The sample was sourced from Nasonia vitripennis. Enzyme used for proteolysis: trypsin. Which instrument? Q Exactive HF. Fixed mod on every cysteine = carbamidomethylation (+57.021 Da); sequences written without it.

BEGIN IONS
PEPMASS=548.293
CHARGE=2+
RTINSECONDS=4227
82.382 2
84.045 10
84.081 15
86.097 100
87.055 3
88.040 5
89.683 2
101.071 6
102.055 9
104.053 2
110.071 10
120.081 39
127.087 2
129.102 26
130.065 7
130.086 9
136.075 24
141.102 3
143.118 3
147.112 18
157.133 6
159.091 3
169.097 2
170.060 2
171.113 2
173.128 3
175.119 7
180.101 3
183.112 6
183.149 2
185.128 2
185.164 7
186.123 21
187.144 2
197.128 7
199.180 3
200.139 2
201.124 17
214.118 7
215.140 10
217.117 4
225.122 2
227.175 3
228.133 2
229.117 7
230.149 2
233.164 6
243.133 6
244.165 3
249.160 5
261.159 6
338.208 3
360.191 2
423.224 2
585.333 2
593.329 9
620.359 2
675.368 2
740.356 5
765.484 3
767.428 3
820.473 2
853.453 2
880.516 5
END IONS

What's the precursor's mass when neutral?
The m/z less the proton mass (1.00728), all multiplied by 2, is 1094.571 Da.

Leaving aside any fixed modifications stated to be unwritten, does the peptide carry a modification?
Yes, specifically oxidation on M4.

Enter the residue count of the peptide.
It contains 9 residues.

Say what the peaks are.
y1+ at 147.112, y3+ at 423.224, y5+ at 593.329, y6+ at 740.356, y7+ at 853.453, b2+ at 243.133, y1-H2O+ at 129.102, y1-NH3+ at 130.086, b2-H2O+ at 225.122, b3-H2O+ at 338.208, a1+ at 102.055, a2+ at 215.140, internal GI-CO at 143.118, internal GI at 171.113, internal LL-CO at 199.180, internal LL at 227.175, internal IF-CO at 233.164, internal IF at 261.159, Imm-E-H2O at 84.045, Imm-K-NH3 at 84.081, Imm-L/I at 86.097, Imm-M at 104.053, Imm-F at 120.081

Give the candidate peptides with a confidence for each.
ELLM[Oxidation]GIFEK, probability 99%

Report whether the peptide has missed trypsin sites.
None were missed.

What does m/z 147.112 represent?
It is y1+ at m/z 147.112: the last residue (K), charge 1+.

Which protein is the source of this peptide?
RNA helicase (100119050, A0A7M7TBZ7), residues 65 to 73.